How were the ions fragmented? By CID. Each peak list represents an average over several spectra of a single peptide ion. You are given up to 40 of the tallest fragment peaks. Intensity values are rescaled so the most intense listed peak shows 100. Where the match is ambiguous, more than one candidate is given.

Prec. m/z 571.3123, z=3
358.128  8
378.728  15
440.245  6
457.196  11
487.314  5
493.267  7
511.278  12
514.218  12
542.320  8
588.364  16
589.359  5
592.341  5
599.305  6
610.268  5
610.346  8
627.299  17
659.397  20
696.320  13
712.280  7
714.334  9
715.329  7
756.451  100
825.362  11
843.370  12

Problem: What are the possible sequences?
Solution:
#1 NQDVGLSELPATVAAVK (99%)

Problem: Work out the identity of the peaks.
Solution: y8 = 756.451, y7 = 659.397, b6 = 627.299, y6 = 588.364, y8^2 = 378.728, b7-H2O = 696.320, b5 = 514.218, b8 = 843.370, int(PATVAA) = 511.278, b4 = 457.196, b8-H2O = 825.362, b7 = 714.334, b3 = 358.128, b7 M+1 = 715.329, int(PATVA) = 440.245, a6 = 599.305, y6 M+1 = 589.359, b6-NH3 = 610.268, y5 = 487.314

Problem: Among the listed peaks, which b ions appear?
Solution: b3, b4, b5, b6, b7 and b8.

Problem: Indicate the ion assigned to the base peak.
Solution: The peak at m/z 756.451 is the ion y8, which here means the last 8 residues (PATVAAVK), charge 1+.